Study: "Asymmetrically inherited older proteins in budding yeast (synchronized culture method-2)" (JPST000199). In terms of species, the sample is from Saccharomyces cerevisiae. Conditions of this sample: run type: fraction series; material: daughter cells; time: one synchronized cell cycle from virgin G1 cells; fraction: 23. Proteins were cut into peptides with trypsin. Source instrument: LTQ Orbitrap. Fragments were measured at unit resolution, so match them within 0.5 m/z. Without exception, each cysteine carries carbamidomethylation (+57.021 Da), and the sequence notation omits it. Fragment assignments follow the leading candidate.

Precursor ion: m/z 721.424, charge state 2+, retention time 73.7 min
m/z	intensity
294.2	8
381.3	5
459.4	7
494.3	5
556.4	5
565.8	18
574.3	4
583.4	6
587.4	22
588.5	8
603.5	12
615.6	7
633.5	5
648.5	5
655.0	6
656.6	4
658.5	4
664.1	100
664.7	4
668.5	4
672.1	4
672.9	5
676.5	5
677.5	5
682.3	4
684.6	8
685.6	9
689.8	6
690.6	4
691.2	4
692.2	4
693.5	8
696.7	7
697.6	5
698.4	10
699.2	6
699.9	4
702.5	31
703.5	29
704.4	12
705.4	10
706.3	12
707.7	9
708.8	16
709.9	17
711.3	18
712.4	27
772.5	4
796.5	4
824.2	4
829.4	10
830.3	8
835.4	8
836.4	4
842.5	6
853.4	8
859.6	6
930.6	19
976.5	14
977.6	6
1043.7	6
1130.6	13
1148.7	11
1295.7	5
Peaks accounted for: 294.2 y2 or b3-18, 381.3 b4-18, 494.3 b5-18, 565.8 y10(2+) or b11-18(2+), 583.4 b6, 603.5 y5, 615.6 y11(2+), 664.1 y12(2+), 693.5 b7-18, 711.3 b7, 712.4 parent-18(2+), 842.5 y7-17, 859.6 y7, 930.6 y8, 1043.7 y9, 1130.6 y10 or b11-18, 1148.7 b11, 1295.7 b12
ID: DPVSLAQKPIVFK
Est. probability: 0.99
Monoisotopic mass: 1440.8341 Da
Bond coverage: 9 of 12
Organism: Saccharomyces cerevisiae